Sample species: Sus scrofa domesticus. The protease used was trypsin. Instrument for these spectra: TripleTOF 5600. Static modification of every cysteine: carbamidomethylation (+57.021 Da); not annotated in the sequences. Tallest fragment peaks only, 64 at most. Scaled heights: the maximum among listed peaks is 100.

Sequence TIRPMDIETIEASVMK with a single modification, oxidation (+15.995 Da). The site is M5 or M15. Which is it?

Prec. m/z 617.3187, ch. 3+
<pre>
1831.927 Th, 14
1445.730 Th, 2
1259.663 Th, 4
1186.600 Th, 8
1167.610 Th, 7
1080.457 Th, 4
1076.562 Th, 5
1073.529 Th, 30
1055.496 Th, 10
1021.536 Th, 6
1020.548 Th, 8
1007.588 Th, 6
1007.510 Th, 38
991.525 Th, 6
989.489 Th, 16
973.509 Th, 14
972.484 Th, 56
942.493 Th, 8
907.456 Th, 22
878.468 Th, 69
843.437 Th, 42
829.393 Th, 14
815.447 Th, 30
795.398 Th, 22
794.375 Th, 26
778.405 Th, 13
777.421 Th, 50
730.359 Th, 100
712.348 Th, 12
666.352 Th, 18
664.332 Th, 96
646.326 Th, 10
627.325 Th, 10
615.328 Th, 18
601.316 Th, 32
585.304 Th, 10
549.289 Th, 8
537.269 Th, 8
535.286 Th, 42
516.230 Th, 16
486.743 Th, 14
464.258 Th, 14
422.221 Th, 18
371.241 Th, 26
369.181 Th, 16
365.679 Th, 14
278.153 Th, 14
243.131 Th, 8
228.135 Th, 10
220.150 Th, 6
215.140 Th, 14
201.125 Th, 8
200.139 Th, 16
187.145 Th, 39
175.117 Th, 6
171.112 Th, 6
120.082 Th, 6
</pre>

The signal assigned to y6 at 664.332, b6 at 730.359 and y8 at 878.468 is compatible with M5 and not with M15. The residue carrying it is M5: TIRPM[Oxidation]DIETIEASVMK.

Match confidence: 99%
What each peak is:
278.153	y2 +MK
464.258	y4 +SV
535.286	y5 +A
664.332	y6 +E
777.421	y7 +I
878.468	y8 +T
1007.510	y9 +E
215.140	b2 +TI
371.241	b3 +R
615.328	b5 +PM[Oxidation]
730.359	b6 +D
365.679	b6(2+)
843.437	b7 +I
422.221	b7(2+)
972.484	b8 +E
486.743	b8(2+)
1073.529	b9 +T
537.269	b9(2+)
1186.600	b10 +I
646.326	y6-H2O
989.489	y9-H2O
712.348	b6-H2O
585.304	b10-NH3(2+)
187.145	a2
815.447	a7